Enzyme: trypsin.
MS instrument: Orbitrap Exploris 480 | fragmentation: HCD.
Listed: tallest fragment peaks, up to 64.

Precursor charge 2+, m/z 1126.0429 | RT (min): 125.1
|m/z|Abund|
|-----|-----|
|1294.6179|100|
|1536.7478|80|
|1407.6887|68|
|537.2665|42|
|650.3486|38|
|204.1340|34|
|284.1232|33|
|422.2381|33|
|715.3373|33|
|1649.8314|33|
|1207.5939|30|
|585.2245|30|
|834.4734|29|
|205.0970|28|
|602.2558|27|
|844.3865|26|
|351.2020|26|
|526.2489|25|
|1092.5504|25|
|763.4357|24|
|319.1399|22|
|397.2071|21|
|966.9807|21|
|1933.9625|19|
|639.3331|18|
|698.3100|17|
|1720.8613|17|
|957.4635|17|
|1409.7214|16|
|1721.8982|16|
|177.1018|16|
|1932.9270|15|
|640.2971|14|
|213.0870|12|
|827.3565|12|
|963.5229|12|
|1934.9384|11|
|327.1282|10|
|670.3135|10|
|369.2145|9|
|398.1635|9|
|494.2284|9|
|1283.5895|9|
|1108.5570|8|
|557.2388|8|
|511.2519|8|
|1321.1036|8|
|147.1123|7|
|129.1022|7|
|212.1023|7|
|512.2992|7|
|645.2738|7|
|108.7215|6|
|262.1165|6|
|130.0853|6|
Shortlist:
1. GFNPDALELSDEEALLDAFGK | near certain
Mods: none; Formula: C100H151N23O36; Monoisotopic mass: 2250.0692 Da; Bond coverage: 18 of 20; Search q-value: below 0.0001; Observed mass: 2250.071 Da; Residues the ladder does not order: G1-F2, P4-D5
Ions assigned:
  129.1022 y(1)-H2O
  130.0853 y(1)-NH3
  147.1123 y(1)
  177.1018 a(2)
  204.1340 y(2)
  205.0970 b(2)
  212.1023 int(NP)
  213.0870 int(PD)
  262.1165 int(FN)
  284.1232 int(PDA)
  319.1399 b(3)
  327.1282 int(NPD)
  351.2020 y(3)
  397.2071 int(PDAL)
  398.1635 int(NPDA)
  422.2381 y(4)
  526.2489 int(PDALE)
  537.2665 y(5)
  585.2245 b(6)-NH3
  602.2558 b(6)
  639.3331 int(PDALEL)
  650.3486 y(6)
  698.3100 b(7)-NH3
  715.3373 b(7)
  763.4357 y(7)
  827.3565 b(8)-NH3
  834.4734 y(8)
  844.3865 b(8)
  957.4635 b(9)
  963.5229 y(9)
  966.9807 y(18)²⁺
  1092.5504 y(10)
  1207.5939 y(11)
  1294.6179 y(12)
  1407.6887 y(13)
  1536.7478 y(14)
  1649.8314 y(15)
  1720.8613 y(16)
  1932.9270 y(18)